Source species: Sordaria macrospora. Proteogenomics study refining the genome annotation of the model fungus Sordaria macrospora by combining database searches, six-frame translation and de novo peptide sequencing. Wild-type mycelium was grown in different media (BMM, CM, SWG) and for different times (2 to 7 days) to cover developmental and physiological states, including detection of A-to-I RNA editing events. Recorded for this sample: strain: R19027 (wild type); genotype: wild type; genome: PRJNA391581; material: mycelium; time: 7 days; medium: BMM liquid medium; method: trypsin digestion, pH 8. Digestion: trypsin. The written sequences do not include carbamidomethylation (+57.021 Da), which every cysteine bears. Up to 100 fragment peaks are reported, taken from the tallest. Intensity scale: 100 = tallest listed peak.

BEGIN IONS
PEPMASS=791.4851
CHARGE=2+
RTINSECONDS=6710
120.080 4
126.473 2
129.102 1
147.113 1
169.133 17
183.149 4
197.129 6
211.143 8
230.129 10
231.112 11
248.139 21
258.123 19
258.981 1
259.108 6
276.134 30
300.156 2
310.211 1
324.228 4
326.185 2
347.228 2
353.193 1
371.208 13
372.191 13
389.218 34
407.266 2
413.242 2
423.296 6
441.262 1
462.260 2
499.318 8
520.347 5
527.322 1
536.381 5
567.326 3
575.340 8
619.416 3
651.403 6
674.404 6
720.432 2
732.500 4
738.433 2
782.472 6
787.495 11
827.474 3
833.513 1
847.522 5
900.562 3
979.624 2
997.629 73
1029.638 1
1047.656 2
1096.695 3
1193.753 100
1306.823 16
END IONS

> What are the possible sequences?
QFLPVPILVLDSLK
Reliability: 99%

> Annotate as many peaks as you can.
120.080 (Imm-F); 129.102 (y1-H2O+); 147.113 (y1+); 169.133 (internal PV-CO); 183.149 (internal LP-CO); 197.129 (internal PV); 211.143 (internal LP); 248.139 (a2+); 258.123 (b2-H2O+); 259.108 (b2-NH3+); 276.134 (b2+); 310.211 (internal LPV); 324.228 (internal PIL); 347.228 (y3+); 371.208 (b3-H2O+); 372.191 (b3-NH3+); 389.218 (b3+); 407.266 (internal LPVP); 423.296 (internal VPIL); 462.260 (y4+); 499.318 (y9++); 520.347 (internal PVPIL); 536.381 (internal PILVL); 567.326 (b5-H2O+); 575.340 (y5+); 619.416 (internal PVPILV); 651.403 (internal PILVLD); 674.404 (y6+); 782.472 (precursor-H2O++); 787.495 (y7+); 979.624 (y9-H2O+); 997.629 (y9+); 1096.695 (y10+); 1193.753 (y11+); 1306.823 (y12+)

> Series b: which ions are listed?
b2 and b3.